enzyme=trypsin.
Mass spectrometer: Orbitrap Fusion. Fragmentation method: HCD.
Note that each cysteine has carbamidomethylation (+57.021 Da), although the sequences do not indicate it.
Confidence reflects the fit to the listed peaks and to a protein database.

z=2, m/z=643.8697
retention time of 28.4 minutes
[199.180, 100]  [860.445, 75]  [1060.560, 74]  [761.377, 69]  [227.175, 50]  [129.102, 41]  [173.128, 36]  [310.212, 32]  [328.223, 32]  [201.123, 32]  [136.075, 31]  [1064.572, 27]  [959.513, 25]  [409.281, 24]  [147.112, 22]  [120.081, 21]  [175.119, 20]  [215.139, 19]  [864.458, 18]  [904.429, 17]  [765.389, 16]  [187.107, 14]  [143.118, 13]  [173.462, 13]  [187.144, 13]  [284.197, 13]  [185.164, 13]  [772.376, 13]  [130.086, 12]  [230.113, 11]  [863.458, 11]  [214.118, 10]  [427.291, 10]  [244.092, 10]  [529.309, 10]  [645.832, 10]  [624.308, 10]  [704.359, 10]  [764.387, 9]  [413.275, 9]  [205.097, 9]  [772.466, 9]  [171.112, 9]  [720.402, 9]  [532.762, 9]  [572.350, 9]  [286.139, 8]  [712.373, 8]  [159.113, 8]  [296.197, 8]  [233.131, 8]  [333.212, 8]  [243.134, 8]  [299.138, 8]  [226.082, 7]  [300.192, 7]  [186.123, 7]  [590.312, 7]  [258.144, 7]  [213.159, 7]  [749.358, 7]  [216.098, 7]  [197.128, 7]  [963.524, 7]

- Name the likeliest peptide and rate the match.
  IITVVGNGAESVK
P(correct): 99%

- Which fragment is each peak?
  y1-H2O 129.102
y1-NH3 130.086
y1 147.112
int. SV-CO 159.113
int. TV-CO 173.128
int. SV 187.107
int. IT-CO 187.144
int. IT-H2O 197.128
a2 199.180
int. TV 201.123
int. IT 215.139
b2 227.175
int. TVV 300.192
b3-H2O 310.212
b3 328.223
y3 333.212
b4-H2O 409.281
int. ITVV 413.275
b4 427.291
y6 590.312
y7 704.359
y8 761.377
y9 860.445
y10 959.513
y11 1060.560

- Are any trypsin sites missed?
  None present.

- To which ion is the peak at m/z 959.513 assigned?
  You are looking at y10 at m/z 959.513, which corresponds to the last 10 residues (VVGNGAESVK), charge 1+.

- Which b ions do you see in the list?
  b2, b3 and b4.

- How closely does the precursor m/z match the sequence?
  m/z calculated: 643.8694. Resulting error: +0.5 ppm.